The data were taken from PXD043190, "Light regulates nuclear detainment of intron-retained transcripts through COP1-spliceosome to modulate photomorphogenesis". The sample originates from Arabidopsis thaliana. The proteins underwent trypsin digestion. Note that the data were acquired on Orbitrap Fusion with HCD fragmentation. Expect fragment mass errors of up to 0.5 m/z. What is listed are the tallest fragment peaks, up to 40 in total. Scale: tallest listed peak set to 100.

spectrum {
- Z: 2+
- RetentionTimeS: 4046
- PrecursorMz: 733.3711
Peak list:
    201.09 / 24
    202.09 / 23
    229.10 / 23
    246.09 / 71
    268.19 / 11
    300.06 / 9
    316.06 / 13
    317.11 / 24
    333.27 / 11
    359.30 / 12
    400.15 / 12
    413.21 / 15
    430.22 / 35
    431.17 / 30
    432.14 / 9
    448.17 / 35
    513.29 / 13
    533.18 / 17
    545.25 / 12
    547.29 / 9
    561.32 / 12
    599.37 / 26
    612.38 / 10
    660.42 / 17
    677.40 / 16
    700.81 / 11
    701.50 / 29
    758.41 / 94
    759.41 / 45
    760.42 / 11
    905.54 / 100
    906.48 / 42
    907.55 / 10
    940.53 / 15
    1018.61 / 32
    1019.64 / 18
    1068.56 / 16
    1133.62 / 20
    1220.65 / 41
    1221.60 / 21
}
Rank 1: MNSDLFGGVDAIVK (almost certain)
Monoisotopic mass: 1464.7283 Da
Precursor mass error: -0.4 ppm
Matched intensity: 70%
Backbone bonds with an ion: 9 of 13
Observed mass: 1464.728 Da
Ions assigned:
- 229.10: b2-NH3
- 246.09: b2 or y2
- 316.06: b3-NH3
- 333.27: b3
- 359.30: y3
- 413.21: y4-NH3
- 430.22: y4
- 448.17: b4
- 533.18: a5
- 545.25: y5
- 561.32: b5
- 701.50: y7
- 758.41: y8
- 759.41: y8+i
- 905.54: y9
- 906.48: y9+i
- 1018.61: y10
- 1019.64: y10+i
- 1133.62: y11
- 1220.65: y12
- 1221.60: y12+i